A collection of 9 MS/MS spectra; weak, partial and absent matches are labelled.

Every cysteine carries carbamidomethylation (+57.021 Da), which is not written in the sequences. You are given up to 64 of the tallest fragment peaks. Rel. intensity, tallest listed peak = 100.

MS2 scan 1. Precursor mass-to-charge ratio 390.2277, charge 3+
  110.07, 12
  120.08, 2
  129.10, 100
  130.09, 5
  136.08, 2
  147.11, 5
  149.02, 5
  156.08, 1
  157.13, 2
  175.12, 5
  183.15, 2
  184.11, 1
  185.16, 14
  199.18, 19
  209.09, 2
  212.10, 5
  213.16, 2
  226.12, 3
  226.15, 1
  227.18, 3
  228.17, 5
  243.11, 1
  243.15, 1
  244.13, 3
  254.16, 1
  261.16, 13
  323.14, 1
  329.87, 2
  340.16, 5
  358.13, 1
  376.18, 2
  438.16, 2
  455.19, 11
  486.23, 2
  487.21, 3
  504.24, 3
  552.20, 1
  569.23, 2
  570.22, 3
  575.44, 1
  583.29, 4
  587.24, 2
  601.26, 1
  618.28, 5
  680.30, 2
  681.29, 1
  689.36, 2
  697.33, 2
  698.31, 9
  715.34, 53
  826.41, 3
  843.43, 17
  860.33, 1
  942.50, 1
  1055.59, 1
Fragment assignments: y1-H2O = 129.10; y1-NH3 = 130.09; y1 = 147.11; internal-PN-CO = 184.11; internal-LV-CO = 185.16; a2 = 199.18; internal-PN = 212.10; internal-LV = 213.16; internal-KP = 226.15; b2 = 227.18; internal-VK = 228.17; internal-NQ = 243.11; y2-H2O = 243.15; y2-NH3 = 244.13; y2 = 261.16; internal-PNQ = 340.16; internal-NQD = 358.13; y3 = 376.18; internal-PNQD = 455.19; y4-H2O = 486.23; y4-NH3 = 487.21; y4 = 504.24; internal-PNQDN = 569.23; y5-NH3 = 601.26; y5 = 618.28; y6-H2O = 697.33; y6-NH3 = 698.31; y6 = 715.34; y7-NH3 = 826.41; y7 = 843.43; y8 = 942.50; y9 = 1055.59
Suggested sequence: ILVKPNQDNK
Probability: 65%
Next best: IIVKPNQDNK - 35%
I/L variants: identical fragment masses.

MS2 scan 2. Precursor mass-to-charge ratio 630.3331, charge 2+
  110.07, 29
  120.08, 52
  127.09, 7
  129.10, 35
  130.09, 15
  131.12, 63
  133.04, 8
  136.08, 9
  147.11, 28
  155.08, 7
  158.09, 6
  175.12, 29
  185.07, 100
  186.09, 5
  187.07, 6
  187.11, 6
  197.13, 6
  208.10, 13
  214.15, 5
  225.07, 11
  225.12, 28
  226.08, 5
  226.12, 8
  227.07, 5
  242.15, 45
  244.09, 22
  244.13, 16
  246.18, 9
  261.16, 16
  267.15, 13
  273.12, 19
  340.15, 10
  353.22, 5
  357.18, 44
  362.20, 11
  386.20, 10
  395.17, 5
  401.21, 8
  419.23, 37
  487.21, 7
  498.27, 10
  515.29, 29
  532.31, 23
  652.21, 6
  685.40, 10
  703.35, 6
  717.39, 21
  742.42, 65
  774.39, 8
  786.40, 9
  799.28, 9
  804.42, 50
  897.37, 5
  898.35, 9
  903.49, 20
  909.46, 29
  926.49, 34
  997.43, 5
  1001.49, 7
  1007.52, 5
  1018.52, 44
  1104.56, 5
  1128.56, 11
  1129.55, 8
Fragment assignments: y1-H2O = 129.10; y1-NH3 = 130.09; y1 = 147.11; a2 = 214.15; b2-NH3 = 225.12; b2 = 242.15; y2-NH3 = 244.13; y2 = 261.16; internal-SGQ = 273.12; b3-NH3 = 340.15; b3 = 357.18; y3 = 362.20; internal-SGQL = 386.20; y4-H2O = 401.21; y4 = 419.23; y5 = 532.31; y7 = 717.39; y8-H2O = 786.40; y8 = 804.42; y9 = 903.49; y10-NH3 = 1001.49; y10 = 1018.52; y11-H2O = 1128.56; y11-NH3 = 1129.55
Suggested sequence: LQDVSGQLGTNK
Probability: 99%
Monoisotopic mass: 1258.6517 Da | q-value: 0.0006

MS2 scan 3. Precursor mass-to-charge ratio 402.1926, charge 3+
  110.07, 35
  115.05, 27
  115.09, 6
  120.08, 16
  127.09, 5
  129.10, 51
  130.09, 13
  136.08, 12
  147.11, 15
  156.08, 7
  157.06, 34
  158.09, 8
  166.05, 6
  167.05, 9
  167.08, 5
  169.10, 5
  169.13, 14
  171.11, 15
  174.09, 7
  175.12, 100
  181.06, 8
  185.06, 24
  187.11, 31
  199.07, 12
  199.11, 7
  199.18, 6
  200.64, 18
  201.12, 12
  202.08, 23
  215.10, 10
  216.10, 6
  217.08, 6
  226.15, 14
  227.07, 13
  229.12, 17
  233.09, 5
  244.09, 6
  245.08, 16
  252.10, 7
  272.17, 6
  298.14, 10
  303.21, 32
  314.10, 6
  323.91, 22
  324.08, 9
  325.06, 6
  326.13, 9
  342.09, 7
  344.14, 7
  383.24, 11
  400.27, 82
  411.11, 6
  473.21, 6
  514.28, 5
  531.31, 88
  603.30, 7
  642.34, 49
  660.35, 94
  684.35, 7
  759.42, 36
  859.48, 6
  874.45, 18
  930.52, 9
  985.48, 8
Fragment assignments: y1-NH3 = 158.09; a2 = 174.09; y1 = 175.12; b2-NH3 = 185.06; internal-DV-CO = 187.11; y3++ = 200.64; internal-VE-CO = 201.12; b2 = 202.08; internal-DV = 215.10; internal-NE-CO = 216.10; internal-ED-CO = 217.08; internal-PK = 226.15; internal-ED-H2O = 227.07; internal-VE = 229.12; internal-NE = 244.09; internal-ED = 245.08; y2 = 303.21; b3-NH3 = 314.10; internal-EDV-H2O = 326.13; internal-EDV = 344.14; y3-NH3 = 383.24; y3 = 400.27; y4-NH3 = 514.28; y4 = 531.31; y5-H2O = 642.34; y5 = 660.35; y6 = 759.42; y7 = 874.45; y8-H2O = 985.48
Suggested sequence: SNEDVEMPKR
Probability: 99%
Monoisotopic mass: 1203.5554 Da | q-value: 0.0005

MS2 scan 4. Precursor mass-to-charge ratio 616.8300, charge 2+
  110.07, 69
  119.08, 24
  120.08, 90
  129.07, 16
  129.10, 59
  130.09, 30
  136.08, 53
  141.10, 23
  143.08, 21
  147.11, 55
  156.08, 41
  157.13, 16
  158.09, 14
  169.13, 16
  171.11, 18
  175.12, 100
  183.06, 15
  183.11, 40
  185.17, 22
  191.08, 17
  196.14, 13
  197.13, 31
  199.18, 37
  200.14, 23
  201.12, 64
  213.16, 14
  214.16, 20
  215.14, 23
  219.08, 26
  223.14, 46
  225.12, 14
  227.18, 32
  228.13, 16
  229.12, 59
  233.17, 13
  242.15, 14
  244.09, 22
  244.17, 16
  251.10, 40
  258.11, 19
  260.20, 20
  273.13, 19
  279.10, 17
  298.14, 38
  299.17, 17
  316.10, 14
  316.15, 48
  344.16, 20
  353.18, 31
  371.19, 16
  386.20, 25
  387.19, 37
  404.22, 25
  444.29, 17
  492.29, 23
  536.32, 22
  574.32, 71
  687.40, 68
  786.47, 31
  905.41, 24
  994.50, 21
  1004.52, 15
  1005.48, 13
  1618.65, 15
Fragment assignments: y1-H2O = 129.10; y1-NH3 = 130.09; y1 = 147.11; a2 = 201.12; b2 = 229.12; b3-H2O = 298.14; internal-GIQ = 299.17; b3 = 316.15; internal-IQE-H2O = 353.18; internal-IQE = 371.19; y3-H2O = 386.20; y3-NH3 = 387.19; y3 = 404.22; y5 = 574.32; y6 = 687.40; y7 = 786.47
Suggested sequence: LDSMVIGIQEK
Probability: 99%
Monoisotopic mass: 1231.6482 Da | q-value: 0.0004 | Organism: Spodoptera frugiperda

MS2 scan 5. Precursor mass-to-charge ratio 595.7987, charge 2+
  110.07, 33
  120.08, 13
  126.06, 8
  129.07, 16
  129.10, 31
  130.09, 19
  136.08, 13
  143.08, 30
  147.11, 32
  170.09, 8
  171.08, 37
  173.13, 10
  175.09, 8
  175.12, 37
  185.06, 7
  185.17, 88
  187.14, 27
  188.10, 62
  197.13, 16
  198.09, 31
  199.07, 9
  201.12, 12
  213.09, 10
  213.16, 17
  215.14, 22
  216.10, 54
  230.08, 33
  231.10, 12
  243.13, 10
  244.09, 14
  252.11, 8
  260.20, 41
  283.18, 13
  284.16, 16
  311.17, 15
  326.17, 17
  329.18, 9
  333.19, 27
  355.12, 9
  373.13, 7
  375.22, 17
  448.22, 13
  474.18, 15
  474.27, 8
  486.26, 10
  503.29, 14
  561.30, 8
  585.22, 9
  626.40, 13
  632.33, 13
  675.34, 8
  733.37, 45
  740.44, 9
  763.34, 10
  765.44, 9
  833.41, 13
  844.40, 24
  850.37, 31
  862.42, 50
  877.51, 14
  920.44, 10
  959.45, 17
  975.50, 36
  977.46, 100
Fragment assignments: y1-H2O = 129.10; y1-NH3 = 130.09; y1 = 147.11; a2 = 188.10; b2-H2O = 198.09; b2-NH3 = 199.07; b2 = 216.10; y2 = 260.20; b3-H2O = 311.17; b3 = 329.18; internal-EQD-H2O = 355.12; internal-EQD = 373.13; y3 = 375.22; internal-TEQD = 474.18; y4-NH3 = 486.26; y4 = 503.29; y5 = 632.33; y6 = 733.37; y7-H2O = 844.40; y7 = 862.42; y8 = 975.50
Suggested sequence: NTLETEQDLK
Probability: 99%
Monoisotopic mass: 1189.5826 Da | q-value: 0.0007 | Organism: Spodoptera frugiperda

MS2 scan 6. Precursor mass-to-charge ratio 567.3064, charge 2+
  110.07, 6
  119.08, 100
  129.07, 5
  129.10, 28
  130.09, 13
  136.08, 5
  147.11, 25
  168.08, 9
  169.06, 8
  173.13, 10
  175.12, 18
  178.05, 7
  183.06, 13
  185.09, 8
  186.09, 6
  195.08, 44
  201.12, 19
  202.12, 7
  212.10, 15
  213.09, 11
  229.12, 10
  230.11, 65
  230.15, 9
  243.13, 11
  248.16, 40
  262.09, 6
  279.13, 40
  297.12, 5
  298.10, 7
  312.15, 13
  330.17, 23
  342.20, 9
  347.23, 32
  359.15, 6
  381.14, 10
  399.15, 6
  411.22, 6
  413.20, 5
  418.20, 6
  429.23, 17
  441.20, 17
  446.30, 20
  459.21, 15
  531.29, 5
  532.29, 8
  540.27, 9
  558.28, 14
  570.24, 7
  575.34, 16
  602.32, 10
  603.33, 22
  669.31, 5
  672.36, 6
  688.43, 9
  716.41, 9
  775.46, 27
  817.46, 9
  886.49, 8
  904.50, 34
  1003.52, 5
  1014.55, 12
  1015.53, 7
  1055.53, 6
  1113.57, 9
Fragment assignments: y1-H2O = 129.10; y1-NH3 = 130.09; y1 = 147.11; a2 = 202.12; b2-H2O = 212.10; b2-NH3 = 213.09; b2 = 230.11; y2-H2O = 230.15; y2 = 248.16; internal-ESL-H2O = 312.15; internal-ESL = 330.17; internal-LEV = 342.20; y3 = 347.23; b3 = 359.15; internal-SLEV = 429.23; y4 = 446.30; internal-ESLE = 459.21; y5 = 575.34; y6 = 688.43; y7 = 775.46; y8-H2O = 886.49; y8 = 904.50; y9-H2O = 1014.55; y9-NH3 = 1015.53
Suggested sequence: TQESLEVVTK
Probability: 99%
Monoisotopic mass: 1132.5976 Da | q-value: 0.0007

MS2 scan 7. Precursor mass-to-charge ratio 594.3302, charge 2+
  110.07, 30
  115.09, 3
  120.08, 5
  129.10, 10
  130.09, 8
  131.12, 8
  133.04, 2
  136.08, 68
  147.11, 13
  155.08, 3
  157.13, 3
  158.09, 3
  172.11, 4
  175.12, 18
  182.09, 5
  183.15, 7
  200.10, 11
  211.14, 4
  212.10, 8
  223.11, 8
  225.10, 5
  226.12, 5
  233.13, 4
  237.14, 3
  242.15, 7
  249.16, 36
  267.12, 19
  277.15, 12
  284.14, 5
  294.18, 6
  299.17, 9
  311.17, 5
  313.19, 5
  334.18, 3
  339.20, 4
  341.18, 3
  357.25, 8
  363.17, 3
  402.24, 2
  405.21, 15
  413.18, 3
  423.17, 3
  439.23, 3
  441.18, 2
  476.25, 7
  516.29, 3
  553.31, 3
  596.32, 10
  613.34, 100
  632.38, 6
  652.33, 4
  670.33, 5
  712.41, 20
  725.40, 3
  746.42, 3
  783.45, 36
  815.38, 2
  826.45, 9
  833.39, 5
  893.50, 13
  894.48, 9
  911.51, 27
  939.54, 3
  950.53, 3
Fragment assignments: imm Y = 136.08; y1-NH3 = 158.09; internal-QA-CO = 172.11; y1 = 175.12; internal-QA = 200.10; internal-PN = 212.10; internal-LQ = 242.15; a2 = 249.16; b2 = 277.15; internal-QAV = 299.17; internal-VPN = 311.17; internal-LQA = 313.19; y3 = 402.24; b3 = 405.21; internal-PNVQ = 439.23; b4 = 476.25; y4 = 516.29; y5-NH3 = 596.32; y5 = 613.34; y6 = 712.41; y7 = 783.45; y8-NH3 = 894.48; y8 = 911.51
Suggested sequence: YLQAVPNVQR
Probability: 99%
Monoisotopic mass: 1186.6459 Da | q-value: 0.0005 | Organism: Spodoptera frugiperda

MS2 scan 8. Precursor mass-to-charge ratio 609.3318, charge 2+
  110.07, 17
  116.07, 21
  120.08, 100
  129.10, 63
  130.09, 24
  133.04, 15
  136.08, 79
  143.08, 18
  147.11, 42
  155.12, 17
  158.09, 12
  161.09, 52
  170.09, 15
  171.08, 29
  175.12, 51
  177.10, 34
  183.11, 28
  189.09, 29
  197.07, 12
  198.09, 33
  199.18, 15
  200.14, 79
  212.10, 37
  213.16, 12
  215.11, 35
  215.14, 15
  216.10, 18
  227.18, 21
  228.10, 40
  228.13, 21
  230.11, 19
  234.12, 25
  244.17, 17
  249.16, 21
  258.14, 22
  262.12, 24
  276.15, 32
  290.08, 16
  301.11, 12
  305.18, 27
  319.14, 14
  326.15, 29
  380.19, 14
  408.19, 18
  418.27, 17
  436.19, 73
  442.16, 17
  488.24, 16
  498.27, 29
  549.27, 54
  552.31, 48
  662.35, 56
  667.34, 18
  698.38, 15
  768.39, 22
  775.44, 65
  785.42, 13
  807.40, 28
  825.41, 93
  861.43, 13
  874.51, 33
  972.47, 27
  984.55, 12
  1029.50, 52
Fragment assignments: y1-H2O = 129.10; y1-NH3 = 130.09; imm C(cam) = 133.04; y1 = 147.11; b3-H2O = 198.09; b3 = 216.10; y2-H2O = 258.14; y2 = 276.15; b4-H2O = 326.15; y3 = 436.19; y4 = 549.27; y9++ = 552.31; y5 = 662.35; y6 = 775.44; y7 = 874.51; y8-H2O = 984.55
Suggested sequence: GGTQVILLCEK
Probability: 99%
Monoisotopic mass: 1216.6486 Da | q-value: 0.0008

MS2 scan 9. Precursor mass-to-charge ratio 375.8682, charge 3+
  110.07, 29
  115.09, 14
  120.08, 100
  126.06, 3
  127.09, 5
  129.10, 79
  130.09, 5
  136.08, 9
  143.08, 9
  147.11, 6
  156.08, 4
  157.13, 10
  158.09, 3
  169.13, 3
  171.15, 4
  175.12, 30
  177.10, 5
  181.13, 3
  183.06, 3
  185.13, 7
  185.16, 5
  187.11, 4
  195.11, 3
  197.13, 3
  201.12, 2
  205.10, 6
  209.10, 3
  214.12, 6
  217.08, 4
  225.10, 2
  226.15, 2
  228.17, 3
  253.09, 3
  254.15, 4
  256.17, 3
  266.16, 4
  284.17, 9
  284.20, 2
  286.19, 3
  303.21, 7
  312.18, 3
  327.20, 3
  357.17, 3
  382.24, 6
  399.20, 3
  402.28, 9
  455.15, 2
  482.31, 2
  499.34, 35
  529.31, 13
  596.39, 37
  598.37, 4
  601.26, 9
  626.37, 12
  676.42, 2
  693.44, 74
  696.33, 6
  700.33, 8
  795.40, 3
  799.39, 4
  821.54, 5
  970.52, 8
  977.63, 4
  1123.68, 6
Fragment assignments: imm H = 110.07; a2 = 115.09; y1-H2O = 129.10; y1-NH3 = 130.09; b2 = 143.08; y1 = 147.11; b3 = 214.12; y2-H2O = 266.16; y2 = 284.17; b4 = 327.20; y3 = 399.20; y5 = 601.26; y6 = 700.33; y7 = 799.39
Suggested sequence: AAALVVSDDHK
Probability: 99%
Monoisotopic mass: 1124.5826 Da | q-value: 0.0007

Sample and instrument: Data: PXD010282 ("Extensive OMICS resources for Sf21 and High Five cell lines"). Species listed for the study: Spodoptera frugiperda and Trichoplusia ni. Protease for the digest: trypsin. These are deconvoluted peaks, so an ion of higher charge, the precursor included, can appear at its 1+ m/z.